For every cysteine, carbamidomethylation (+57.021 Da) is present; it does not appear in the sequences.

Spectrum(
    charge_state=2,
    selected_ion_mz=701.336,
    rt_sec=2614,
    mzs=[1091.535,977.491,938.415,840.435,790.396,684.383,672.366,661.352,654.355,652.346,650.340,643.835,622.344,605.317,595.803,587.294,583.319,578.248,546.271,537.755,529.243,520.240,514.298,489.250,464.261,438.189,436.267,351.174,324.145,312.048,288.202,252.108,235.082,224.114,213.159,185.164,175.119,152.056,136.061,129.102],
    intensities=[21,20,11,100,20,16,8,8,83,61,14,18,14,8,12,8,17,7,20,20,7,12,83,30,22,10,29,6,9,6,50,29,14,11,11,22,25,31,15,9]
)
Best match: IVNHWAS(ph)PELR (confident)
Mods: phosphorylation on S7
Formula: C60H93N18O19P
Share of listed intensity explained: 80%
Backbone bonds with an ion: 6 of 10
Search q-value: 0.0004
Protein match: Protein transport protein Sec16A (SEC16A, O15027)
Location: 308-318
Taxon: Homo sapiens
Observed mass: 1400.657 Da
Order not shown by the fragments: I1-V2, N3-H4, A6-S7, P8-E9
What each peak is: 175.119 -> y1+ | 185.164 -> a2+ | 213.159 -> b2+ | 224.114 -> int NH-CO | 252.108 -> int NH | 288.202 -> y2+ | 324.145 -> int HW | 351.174 -> int VNH | 436.267 -> a4+ | 438.189 -> int NHW | 464.261 -> b4+ | 489.250 -> y8-H3PO4++ | 514.298 -> y4+ | 546.271 -> y9-H3PO4++ | 583.319 -> y5-H3PO4+ | 595.803 -> y10-H3PO4++ | 622.344 -> a5+ | 650.340 -> b5+ | 652.346 -> p-H3PO4++ | 654.355 -> y6-H3PO4+ | 790.396 -> b7-H3PO4+ | 840.435 -> y7-H3PO4+ | 938.415 -> y7+ | 977.491 -> y8-H3PO4+ | 1091.535 -> y9-H3PO4+

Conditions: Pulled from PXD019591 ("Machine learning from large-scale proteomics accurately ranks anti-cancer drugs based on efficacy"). Taxonomy: Homo sapiens. Conditions of this sample: material: cancer cell line. The proteins had been digested by trypsin. Mass spectrometer: Q Exactive Plus.